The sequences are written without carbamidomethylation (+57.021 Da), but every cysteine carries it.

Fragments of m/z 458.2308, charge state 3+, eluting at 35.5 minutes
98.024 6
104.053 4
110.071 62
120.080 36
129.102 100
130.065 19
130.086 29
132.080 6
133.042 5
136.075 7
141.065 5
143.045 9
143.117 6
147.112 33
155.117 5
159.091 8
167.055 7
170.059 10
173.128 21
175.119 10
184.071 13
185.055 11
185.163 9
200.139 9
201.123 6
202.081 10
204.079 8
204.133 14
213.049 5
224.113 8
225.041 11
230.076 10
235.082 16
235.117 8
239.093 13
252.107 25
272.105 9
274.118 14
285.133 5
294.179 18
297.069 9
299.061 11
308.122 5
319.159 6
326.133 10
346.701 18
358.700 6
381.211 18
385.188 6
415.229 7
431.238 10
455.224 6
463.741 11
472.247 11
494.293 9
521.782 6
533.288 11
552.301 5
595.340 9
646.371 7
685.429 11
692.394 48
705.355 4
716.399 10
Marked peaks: y1-H2O+ 129.10 | imm(H) 110.07 | y6+ 692.39 | imm(F) 120.08 | y1+ 147.11 | y1-NH3+ 130.09 | y6++ 346.70 | y2+ 294.18 | y3+ 381.21 | y8-NH3++ 463.74 | y8++ 472.25 | a2+ 202.08 | b2+ 230.08 | y5+ 595.34 | y4+ 494.29 | y7++ 415.23 | y9++ 521.78 | b2-NH3+ 213.05
Proposed sequence: NDTVNHPTLSFK
Reliability: firm, 99%
PTMs: none | Explained intensity: 51% | Source protein: Threonine synthase (thrC, A0A0K2GD70) | Precursor neutral mass: 1371.671 Da | Stretches of unproven order: N1-D2

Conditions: Source organism: Nitrospira moscoviensis. Recorded for this sample: run type: fraction series; strain: M-1; genome: NZ_CP011801.1; material: cells; medium: NOB mineral salts medium with nitrite; setting: membrane bioreactor, steady state; extract: soluble protein fraction, high pH reversed-phase fractionated; fraction: high pH fraction 4. The proteins were cleaved with trypsin. Instrument | Q Exactive.